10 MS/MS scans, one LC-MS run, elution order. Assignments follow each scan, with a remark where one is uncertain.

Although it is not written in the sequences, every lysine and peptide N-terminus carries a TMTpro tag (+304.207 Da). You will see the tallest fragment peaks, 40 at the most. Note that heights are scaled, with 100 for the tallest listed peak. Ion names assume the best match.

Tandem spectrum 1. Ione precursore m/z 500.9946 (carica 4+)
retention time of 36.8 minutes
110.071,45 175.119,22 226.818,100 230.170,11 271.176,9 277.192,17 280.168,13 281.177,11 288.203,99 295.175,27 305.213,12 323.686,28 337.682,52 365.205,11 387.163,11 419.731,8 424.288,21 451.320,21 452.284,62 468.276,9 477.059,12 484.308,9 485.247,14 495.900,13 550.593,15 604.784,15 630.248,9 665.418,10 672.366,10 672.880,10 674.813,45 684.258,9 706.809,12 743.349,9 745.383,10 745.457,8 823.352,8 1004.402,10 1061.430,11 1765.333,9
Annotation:
175.119 y1+
288.203 y2+
280.168 y4++
337.682 y5++
604.784 y9++
706.809 y11++
452.284 b1+
295.175 b2++
323.686 b3++
271.176 y2-NH3+
674.813 y11-CH4SO++
424.288 a1+
387.163 int(DDR)
110.071 immonium H
305.213 tag ion
Candidate peptides: {"FHGM(+15.99)YQQDDRDIR": "secure"}

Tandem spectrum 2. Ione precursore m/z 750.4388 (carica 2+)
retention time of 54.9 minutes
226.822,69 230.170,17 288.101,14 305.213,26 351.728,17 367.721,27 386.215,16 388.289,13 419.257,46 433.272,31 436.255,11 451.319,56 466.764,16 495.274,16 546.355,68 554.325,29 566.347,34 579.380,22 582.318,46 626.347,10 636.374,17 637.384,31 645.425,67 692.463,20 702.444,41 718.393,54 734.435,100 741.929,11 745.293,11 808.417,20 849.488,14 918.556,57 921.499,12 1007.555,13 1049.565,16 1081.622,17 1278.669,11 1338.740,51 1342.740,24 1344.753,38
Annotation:
451.319 y1+
579.380 y2+
692.463 y3+
918.556 y5+
1081.622 y6+
419.257 b1+
582.318 b2+
808.417 b4+
921.499 b5+
1049.565 b6+
554.325 a2+
741.929 parent-NH3++
305.213 tag ion
Candidate peptides: {"NYPELQK": "secure"}
Protein match: Uncharacterized protein (AZI87_15960, A0A162FYD2)
Another precursor seems to contribute: GAIVGM(+15.99)TGYGESAPADK, charge 3, m/z 750.06; its peaks: b2+ 433.272, b3+ 546.355, y2+ 566.347, y3+ 637.384, b4+ 645.425, b5+ 702.444, y4+ 734.435, b6+ 849.488, b8+ 1007.555

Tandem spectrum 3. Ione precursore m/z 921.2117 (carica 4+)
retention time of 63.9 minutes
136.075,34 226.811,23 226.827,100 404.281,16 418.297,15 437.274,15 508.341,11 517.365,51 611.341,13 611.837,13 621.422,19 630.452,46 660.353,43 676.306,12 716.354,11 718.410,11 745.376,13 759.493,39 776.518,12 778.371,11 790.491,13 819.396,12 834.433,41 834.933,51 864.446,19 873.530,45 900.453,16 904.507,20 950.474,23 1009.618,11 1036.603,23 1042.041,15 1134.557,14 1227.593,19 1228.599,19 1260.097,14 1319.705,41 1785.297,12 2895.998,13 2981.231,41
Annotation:
676.306 y6+
611.837 y8++
1319.705 y9+
660.353 y9++
834.433 y12++
950.474 y14++
418.297 b1+
517.365 b2+
630.452 b3+
759.493 b4+
873.530 b5+
1036.603 b6+
136.075 immonium Y
834.933 y12++ iso1
Candidate peptides: {"LVIENYQGEGEM(+15.99)VTMPNHPNKPEMGSR": "favoured", "LVIENYQGEGEMVTM(+15.99)PNHPNKPEMGSR": "outside chance"}
Too few site-determining ions to place the modification firmly.

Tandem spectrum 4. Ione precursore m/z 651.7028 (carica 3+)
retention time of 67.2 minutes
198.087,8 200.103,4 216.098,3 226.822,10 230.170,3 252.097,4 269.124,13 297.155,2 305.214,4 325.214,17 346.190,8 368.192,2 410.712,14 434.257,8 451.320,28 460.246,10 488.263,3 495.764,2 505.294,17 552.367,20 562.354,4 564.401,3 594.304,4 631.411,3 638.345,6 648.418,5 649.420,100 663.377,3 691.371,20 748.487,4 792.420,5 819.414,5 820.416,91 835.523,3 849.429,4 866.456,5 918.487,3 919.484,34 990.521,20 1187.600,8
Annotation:
451.320 y1+
552.367 y2+
649.420 y3+
325.214 y3++
748.487 y4+
835.523 y5+
434.257 b1+
505.294 b2+
691.371 b3+
820.416 b4+
919.484 b5+
990.521 b6+
631.411 y3-H2O+
1187.600 b8-H2O+
663.377 a3+
792.420 a4+
198.087 int(QS-H2O)
200.103 int(AQ)
216.098 int(QS)
305.214 tag ion
Candidate peptides: {"EAWEVAQSVPTK": "secure"}

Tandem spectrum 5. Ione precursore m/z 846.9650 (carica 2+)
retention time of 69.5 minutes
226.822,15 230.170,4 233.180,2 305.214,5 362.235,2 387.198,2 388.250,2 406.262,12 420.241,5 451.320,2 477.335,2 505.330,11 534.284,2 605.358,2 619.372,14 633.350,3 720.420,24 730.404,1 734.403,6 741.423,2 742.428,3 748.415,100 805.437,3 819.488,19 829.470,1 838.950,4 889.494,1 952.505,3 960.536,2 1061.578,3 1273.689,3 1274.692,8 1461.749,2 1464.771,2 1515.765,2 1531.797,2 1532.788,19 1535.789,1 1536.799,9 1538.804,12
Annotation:
741.423 y6+
1273.689 y11+
420.241 b1+
534.284 b2+
633.350 b3+
734.403 b4+
805.437 b5+
952.505 b6+
605.358 a3+
305.214 tag ion
Candidate peptides: {"DNVTAFPLVQER": "probable"}

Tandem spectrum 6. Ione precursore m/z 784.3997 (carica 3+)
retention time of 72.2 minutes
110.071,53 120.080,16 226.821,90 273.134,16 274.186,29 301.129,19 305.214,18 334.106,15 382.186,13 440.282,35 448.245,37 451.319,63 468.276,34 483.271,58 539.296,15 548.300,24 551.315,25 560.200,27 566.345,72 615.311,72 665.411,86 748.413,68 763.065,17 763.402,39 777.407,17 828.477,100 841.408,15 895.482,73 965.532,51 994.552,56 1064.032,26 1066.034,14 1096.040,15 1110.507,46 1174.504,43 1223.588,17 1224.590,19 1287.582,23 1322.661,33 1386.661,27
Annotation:
451.319 y1+
566.345 y2+
665.411 y3+
828.477 y4+
965.532 y5+
483.271 y5++
468.276 b1+
615.311 b2+
841.408 b4+
1174.504 b7+
1287.582 b8+
1386.661 b9+
551.315 b2-CH4SO+
777.407 b4-CH4SO+
1110.507 b7-CH4SO+
1223.588 b8-CH4SO+
1322.661 b9-CH4SO+
440.282 a1+
763.065 parent-CH4SO+++
273.134 int(HY-CO)
301.129 int(HY)
334.106 int(SMD)
560.200 int(PESMD)
110.071 immonium H
305.214 tag ion
763.402 parent-CH4SO+++ iso1
1224.590 b8-CH4SO+ iso1
Candidate peptides: {"YM(+15.99)PESMDIVHYVDK": "secure"}

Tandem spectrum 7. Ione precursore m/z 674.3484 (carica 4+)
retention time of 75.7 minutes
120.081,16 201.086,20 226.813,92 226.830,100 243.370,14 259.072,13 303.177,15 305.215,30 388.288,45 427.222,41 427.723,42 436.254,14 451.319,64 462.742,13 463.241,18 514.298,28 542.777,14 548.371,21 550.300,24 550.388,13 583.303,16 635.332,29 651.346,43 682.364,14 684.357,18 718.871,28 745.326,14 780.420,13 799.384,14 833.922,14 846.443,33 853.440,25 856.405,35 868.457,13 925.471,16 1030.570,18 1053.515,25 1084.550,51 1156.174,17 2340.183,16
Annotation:
303.177 y2+
682.364 y5+
1084.550 y9+
542.777 y9++
436.254 b1+
550.300 b2+
651.346 b3+
305.215 tag ion
Candidate peptides: {"MNTISSLETTDLPAAYHIEQR": "probable"}

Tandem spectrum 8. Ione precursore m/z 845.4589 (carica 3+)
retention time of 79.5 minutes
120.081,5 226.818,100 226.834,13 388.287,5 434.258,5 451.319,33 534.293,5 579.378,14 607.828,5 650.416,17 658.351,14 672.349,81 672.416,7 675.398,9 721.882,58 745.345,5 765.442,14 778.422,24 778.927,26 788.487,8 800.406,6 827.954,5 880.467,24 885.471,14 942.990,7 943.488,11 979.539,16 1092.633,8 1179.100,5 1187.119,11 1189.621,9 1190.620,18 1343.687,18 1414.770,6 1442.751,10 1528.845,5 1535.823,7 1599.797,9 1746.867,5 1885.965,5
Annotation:
451.319 y1+
579.378 y2+
650.416 y3+
765.442 y4+
880.467 y5+
979.539 y6+
1092.633 y7+
534.293 b7++
607.828 b8++
1343.687 b9+
672.349 b9++
1442.751 b10+
721.882 b10++
778.422 b11++
827.954 b12++
885.471 b13++
942.990 b14++
1414.770 a10+
120.081 immonium F
778.927 b11++ iso1
943.488 b14++ iso1
Candidate peptides: {"TRAETFGFEVIVDDAQK": "secure"}

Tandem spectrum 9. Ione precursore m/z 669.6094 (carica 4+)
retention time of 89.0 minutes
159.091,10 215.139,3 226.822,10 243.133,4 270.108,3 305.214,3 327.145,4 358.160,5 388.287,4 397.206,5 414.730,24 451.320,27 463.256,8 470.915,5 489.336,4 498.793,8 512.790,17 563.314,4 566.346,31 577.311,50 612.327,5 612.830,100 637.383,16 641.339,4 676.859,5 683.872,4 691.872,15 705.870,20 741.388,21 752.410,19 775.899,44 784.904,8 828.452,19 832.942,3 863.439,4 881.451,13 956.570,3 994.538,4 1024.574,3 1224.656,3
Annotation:
451.320 y1+
566.346 y2+
637.383 y3+
752.410 y4+
881.451 y5+
994.538 y6+
489.336 b2+
828.452 b5+
414.730 b5++
463.256 b6++
1024.574 b7+
512.790 b7++
577.311 b8++
1224.656 b9+
612.830 b9++
705.870 b10++
741.388 b11++
784.904 b12++
863.439 y5-H2O+
775.899 b12-H2O++
215.139 int(IE-CO)
243.133 int(IE)
358.160 int(IED)
397.206 int(PVEA)
159.091 immonium W
305.214 tag ion
Candidate peptides: {"ALHSDPVEAWASIIEDADK": "secure"}

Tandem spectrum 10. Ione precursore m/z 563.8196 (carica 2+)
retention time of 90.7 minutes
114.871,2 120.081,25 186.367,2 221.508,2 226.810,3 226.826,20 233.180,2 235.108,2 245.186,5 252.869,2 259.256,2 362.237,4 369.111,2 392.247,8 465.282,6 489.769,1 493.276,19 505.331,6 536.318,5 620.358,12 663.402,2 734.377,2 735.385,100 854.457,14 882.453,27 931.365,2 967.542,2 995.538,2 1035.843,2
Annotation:
245.186 y2+
392.247 b1+
505.331 b2+
620.358 b3+
735.385 b4+
882.453 b5+
995.538 b6+
854.457 a5+
967.542 a6+
120.081 immonium F
Candidate peptides: {"SLDDFLI": "secure"}

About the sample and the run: Cleaved with trypsin. Recorded on Orbitrap Fusion Lumos.